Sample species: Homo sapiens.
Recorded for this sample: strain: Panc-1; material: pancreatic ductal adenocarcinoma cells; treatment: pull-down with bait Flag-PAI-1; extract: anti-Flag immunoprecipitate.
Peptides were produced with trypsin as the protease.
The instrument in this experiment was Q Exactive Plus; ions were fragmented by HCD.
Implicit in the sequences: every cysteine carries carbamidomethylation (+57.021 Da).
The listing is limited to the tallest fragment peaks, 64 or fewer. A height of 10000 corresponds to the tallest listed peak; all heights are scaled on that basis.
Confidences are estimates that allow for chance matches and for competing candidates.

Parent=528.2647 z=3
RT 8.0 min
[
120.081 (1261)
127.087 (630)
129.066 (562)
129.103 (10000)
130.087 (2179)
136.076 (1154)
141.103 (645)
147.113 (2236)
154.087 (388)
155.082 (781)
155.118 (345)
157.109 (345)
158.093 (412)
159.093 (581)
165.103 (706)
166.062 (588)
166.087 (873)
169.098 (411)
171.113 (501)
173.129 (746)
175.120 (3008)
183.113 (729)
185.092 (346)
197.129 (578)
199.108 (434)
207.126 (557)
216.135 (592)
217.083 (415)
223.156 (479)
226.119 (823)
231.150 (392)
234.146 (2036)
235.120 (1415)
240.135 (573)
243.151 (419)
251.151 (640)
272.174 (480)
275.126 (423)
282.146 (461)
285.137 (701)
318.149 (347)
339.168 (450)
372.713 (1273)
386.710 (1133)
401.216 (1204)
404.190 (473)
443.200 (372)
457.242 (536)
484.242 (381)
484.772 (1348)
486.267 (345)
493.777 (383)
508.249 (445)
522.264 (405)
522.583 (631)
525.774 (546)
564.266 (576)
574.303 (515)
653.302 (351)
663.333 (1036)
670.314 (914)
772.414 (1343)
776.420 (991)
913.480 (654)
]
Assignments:
| m/z | ion |
|---|---|
| 129.103 | y1-H2O |
| 147.113 | y1 |
| 130.087 | y1-NH3 |
| 234.146 | y2 |
| 120.081 | imm F |
| 663.333 | y6 |
| 776.420 | y7 |
| 670.314 | b5 |
| 913.480 | y8 |
| 522.583 | prec-NH3^3 |
| 216.135 | y2-H2O |
| 564.266 | y5 |
| 525.774 | y9^2 |
| 457.242 | y8^2 |
| 574.303 | y10^2 |
| 404.190 | b6^2 |
| 522.264 | prec-H2O^3 |
Possible identities: {"KFCPHHLVNSESK": "near certain"}
Modifications: only the fixed ones
Molecular formula: C69H107N21O20S
Theoretical neutral mass: 1581.7722 Da
Precursor mass error: +0.0 ppm
Share of listed intensity explained: 44%
Backbone bonds with an ion: 8 of 12
Species: Homo sapiens
Measured neutral mass: 1581.772 Da
Order taken from the database: K1-C3, N9-E11